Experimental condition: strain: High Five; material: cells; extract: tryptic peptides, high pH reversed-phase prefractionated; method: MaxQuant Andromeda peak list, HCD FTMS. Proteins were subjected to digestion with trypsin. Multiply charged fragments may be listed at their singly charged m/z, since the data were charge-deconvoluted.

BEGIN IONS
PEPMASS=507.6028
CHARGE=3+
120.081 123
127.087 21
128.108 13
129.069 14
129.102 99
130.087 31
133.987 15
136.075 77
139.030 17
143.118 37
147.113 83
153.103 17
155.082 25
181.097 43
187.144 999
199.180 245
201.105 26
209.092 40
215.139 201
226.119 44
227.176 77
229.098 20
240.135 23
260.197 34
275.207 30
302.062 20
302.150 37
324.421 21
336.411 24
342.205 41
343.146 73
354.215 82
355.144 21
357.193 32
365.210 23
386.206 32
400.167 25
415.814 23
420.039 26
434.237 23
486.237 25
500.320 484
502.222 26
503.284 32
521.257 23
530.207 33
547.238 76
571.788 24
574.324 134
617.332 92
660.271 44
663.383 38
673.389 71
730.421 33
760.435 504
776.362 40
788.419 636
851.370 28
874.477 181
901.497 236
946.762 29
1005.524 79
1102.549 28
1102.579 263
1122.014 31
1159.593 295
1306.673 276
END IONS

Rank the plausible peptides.
TLFGPMNPYPQKK
P(correct): 99%

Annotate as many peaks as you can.
m/z 147.11: y1
m/z 275.21: y2
m/z 500.32: y4
m/z 663.38: y5
m/z 760.44: y6
m/z 874.48: y7
m/z 1005.52: y8
m/z 1102.58: y9
m/z 1159.59: y10
m/z 1306.67: y11
m/z 215.14: b2
m/z 129.10: y1-H2O
m/z 130.09: y1-NH3
m/z 571.79: y10-NH3^2
m/z 187.14: a2
m/z 127.09: int. GP-CO
m/z 155.08: int. GP
m/z 226.12: int. PQ
m/z 302.15: int. FGP
m/z 343.15: int. PMN
m/z 354.22: int. PQK
m/z 400.17: int. GPMN
m/z 486.24: int. PYPQ
m/z 120.08: imm. F
m/z 136.08: imm. Y